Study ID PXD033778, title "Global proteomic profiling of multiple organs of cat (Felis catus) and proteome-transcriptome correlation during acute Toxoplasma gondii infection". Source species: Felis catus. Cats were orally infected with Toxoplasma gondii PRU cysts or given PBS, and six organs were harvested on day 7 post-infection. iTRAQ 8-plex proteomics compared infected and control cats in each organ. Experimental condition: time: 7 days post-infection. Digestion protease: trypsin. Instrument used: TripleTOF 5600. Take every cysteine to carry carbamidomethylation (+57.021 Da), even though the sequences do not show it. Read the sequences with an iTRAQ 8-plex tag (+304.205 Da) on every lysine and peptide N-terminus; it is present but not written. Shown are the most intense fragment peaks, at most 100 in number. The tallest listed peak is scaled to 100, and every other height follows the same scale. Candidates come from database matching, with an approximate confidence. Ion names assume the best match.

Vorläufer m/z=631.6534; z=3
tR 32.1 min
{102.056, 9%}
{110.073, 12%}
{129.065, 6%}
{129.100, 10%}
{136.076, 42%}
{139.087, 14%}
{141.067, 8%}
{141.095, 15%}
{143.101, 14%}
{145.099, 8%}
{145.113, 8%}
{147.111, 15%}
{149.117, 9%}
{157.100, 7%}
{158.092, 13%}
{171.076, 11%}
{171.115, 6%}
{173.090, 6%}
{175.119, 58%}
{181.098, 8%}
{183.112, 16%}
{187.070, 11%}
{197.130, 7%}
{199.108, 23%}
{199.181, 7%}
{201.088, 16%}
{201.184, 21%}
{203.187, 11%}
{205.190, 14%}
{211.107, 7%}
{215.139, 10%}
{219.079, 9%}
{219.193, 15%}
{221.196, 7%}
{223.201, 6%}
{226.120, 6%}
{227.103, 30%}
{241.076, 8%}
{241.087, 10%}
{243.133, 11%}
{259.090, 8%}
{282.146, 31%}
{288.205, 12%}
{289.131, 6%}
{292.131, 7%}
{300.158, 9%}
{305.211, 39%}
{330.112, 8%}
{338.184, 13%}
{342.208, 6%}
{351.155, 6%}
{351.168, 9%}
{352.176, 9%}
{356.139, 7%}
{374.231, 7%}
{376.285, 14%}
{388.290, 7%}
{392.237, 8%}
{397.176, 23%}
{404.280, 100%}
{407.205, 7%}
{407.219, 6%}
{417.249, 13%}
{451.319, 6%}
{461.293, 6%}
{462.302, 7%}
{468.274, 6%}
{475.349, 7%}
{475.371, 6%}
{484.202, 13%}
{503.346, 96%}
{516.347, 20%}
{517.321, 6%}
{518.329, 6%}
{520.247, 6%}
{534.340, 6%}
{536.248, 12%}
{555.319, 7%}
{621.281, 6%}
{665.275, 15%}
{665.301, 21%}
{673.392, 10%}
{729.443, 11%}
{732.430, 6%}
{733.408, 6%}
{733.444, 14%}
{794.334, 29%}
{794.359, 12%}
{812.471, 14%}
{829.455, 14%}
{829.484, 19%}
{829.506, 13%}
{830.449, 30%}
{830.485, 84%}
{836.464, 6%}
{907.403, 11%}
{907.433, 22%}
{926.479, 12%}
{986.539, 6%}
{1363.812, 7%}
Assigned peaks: 158.092 [y1-NH3]; 175.119 [y1]; 289.131 [y2-NH3]; 305.211 [tag ion]; 376.285 [a1]; 404.280 [b1]; 407.205 [y3]; 475.349 [a2]; 484.202 [PEEQ internal]; 503.346 [b2]; 536.248 [y4]; 665.301 [y5]; 729.443 [b4]; 794.334 [y6]; 986.539 [b6]
Top hit: VVPEEQLEEETMR - 0.99
Formula: C73[13C]7H133N20[15N]O29S
Theoretical neutral mass: 1891.9504 Da
Precursor error: -6.3 ppm
Matched intensity: 30%
Source protein: Enoyl-CoA hydratase domain-containing protein 3, mitochondrial (ECHDC3, A0ABI7XWY7)
Location: 214-226
Measured neutral mass: 1891.938 Da
Residues whose order the peaks leave open: P3-E4, E5-Q6, T11-M12